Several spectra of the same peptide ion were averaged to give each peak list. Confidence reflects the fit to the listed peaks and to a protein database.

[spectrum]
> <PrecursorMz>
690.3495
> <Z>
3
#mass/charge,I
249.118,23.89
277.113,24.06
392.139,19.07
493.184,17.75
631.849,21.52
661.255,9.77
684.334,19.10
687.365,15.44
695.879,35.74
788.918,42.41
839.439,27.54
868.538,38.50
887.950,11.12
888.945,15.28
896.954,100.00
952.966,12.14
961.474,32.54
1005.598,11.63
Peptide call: FEDTWQEQHPIELVLGK - 99%
Bonds covered: 8 of 16; Order taken from the database: E7-Q8, P10-K17
What each peak is: 249.118 -> a2, 277.113 -> b2, 392.139 -> b3, 493.184 -> b4, 631.849 -> y11(2+), 661.255 -> b5-H2O, 684.334 -> precursor-H2O(3+), 687.365 -> y12-NH3(2+), 695.879 -> y12(2+), 788.918 -> y13(2+), 839.439 -> y14(2+), 868.538 -> y8, 887.950 -> y15-H2O(2+), 896.954 -> y15(2+), 961.474 -> y16(2+), 1005.598 -> y9

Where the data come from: Sample from Zea mays. The fragments were produced by CID.